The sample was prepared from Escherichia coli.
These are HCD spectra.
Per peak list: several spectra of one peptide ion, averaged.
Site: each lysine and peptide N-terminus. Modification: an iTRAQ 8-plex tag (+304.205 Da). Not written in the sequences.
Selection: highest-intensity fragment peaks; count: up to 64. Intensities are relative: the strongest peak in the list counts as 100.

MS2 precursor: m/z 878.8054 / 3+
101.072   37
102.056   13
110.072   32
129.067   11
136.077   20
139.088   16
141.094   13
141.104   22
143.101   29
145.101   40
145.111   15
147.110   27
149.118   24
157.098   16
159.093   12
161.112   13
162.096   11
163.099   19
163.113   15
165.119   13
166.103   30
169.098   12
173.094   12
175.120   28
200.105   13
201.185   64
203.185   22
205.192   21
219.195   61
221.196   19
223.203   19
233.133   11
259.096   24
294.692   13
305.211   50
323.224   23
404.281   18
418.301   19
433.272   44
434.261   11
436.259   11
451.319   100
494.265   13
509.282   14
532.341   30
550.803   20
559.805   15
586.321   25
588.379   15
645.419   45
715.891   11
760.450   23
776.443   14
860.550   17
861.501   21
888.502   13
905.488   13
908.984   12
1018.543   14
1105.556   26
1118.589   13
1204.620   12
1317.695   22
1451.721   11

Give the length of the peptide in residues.
A total of 18 residues.

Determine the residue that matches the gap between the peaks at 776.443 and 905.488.
They sit 129.045 apart, and that matches glutamate (E) (residue mass 129.043).

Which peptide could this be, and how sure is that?
QVIDQETAQLVAEEMGHK [almost certain, 99%]

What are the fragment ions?
101.07: imm. Q; 102.06: imm. E; 110.07: imm. H; 294.69: y2++; 305.21: tag ion; 433.27: b1; 451.32: y1; 532.34: b2; 588.38: y2; 645.42: b3; 760.45: b4; 776.44: y4; 888.50: b5; 905.49: y5; 1105.56: y7; 1118.59: b7; 1204.62: y8; 1317.70: b9

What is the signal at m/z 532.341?
m/z 532.341 is labelled b2, which refers to the first 2 residues (QV), charge 1+.

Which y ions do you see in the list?
y1, y2, y4, y5, y7 and y8.

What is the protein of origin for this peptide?
Translation initiation factor IF-2 (infB, P0A705), residues 347 to 364.